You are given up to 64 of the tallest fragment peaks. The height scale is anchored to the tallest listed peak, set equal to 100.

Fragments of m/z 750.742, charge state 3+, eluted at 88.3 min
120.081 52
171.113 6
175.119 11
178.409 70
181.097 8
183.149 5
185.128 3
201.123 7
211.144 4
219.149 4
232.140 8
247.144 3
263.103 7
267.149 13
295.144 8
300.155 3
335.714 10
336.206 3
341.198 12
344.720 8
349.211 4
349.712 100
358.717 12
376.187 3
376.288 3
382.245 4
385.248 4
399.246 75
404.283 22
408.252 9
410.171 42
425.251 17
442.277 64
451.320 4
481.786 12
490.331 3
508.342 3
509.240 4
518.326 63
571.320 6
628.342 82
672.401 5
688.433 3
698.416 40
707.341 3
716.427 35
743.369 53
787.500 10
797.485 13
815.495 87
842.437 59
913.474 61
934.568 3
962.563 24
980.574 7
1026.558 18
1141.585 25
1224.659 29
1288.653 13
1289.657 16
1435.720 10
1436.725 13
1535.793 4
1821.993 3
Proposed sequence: [+304.2071]-VNPTVFFDIAVDGEPLGR
Chance of being right: 0.99
Modified residues: a TMTpro tag on the N-terminus
Formula: C97[13C]7H161N23[15N]2O30
Calculated monoisotopic mass: 2249.2017 Da
Explained intensity: 73%
Cleavages seen: 15 of 17
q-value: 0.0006
Protein: Peptidyl-prolyl cis-trans isomerase A (PPIA, P62937)
Neutral mass: 2249.204 Da
Order not fixed by the main ion series: P3-T4, P15-L16
Fragment assignments:
815.495  b5
628.342  y6
442.277  y4
518.326  b2
913.474  y9
842.437  y8
743.369  y7
120.081  immonium F
410.171  int FFD
698.416  b4-18
716.427  b4
1224.659  b8
1141.585  y11
962.563  b6
404.283  b1
1026.558  y10
425.251  y4-17
1289.657  y12 isotope
797.485  b5-18
1436.725  y13 isotope
267.149  int FF-28
1288.653  y12
175.119  y1
787.500  a5
1435.720  y13
295.144  int FF
232.140  y2
263.103  int FD
201.123  int TV
171.113  int AV
571.320  y5
183.149  int PL-28
509.240  int VFFD
219.149  int VF-28
211.144  int PL
707.341  int PTVFFD
376.288  a1
300.155  int DIA
247.144  int VF
185.128  int IA
376.187  int FDI
688.433  a4
490.331  a2
934.568  a6

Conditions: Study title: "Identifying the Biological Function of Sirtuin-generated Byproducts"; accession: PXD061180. The sample originates from Homo sapiens. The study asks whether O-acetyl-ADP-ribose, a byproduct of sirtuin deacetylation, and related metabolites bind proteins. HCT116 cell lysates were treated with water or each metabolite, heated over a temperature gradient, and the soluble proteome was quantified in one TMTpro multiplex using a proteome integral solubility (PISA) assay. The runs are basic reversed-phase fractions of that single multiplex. Recorded for this sample: strain: HCT116; material: cell lysate; extract: soluble fraction after 48-58 °C heat gradient; multiplexed treatments: water control, O-acetyl-ADP-ribose, ADP-ribose, nicotinamide, NAD, AMP (1 mM each). The protease used was trypsin. Fragmentation was carried out by HCD, with Orbitrap Fusion Lumos as the instrument.